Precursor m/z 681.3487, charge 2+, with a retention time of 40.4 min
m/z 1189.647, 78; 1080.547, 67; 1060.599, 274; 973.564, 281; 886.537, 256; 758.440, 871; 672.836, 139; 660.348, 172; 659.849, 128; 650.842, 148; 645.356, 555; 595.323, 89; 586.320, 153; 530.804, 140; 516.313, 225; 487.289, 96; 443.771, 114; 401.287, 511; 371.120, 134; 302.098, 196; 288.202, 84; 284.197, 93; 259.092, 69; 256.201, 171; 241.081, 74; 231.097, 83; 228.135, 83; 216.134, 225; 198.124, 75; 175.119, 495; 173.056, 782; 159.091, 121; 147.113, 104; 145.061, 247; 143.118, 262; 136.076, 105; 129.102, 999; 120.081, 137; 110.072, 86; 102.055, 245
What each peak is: 175.12 = y1+ +R, 288.20 = y2+ +L, 401.29 = y3+ +L, 516.31 = y4+ +D, 645.36 = y5+ +E, 758.44 = y6+ +L, 886.54 = y7+ +K, 443.77 = y7++, 973.56 = y8+ +S, 487.29 = y8++, 1060.60 = y9+ +S, 530.80 = y9++, 1189.65 = y10+ +E, 595.32 = y10++, 173.06 = b1+ +(carb)-E, 302.10 = b2+ +E, 586.32 = y10-H2O++, 371.12 = b3-H2O+, 145.06 = a1+, 672.84 = p-NH3++, 198.12 = int SK-H2O, 216.13 = int SK, 102.06 = immonium E
Candidates, best first:
  (carb)-EESSKLEDLLR: high, 99%
Mods: carbamylation on the N-terminus | Calculated monoisotopic mass: 1360.6834 Da | Explained intensity: 68% | Protein match: X-ray repair cross-complementing protein 6 (XRCC6, P12956) | Protein positions: 234-244 | Organism: Homo sapiens

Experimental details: The sample is from Homo sapiens. Sample details: material: lung tissue; clinical group: lung squamous cell carcinoma tumor; method: label-free LC-MS/MS, Q Exactive, basic reversed-phase fractionation; fraction: bRPLC fraction 08. Fragmented by HCD.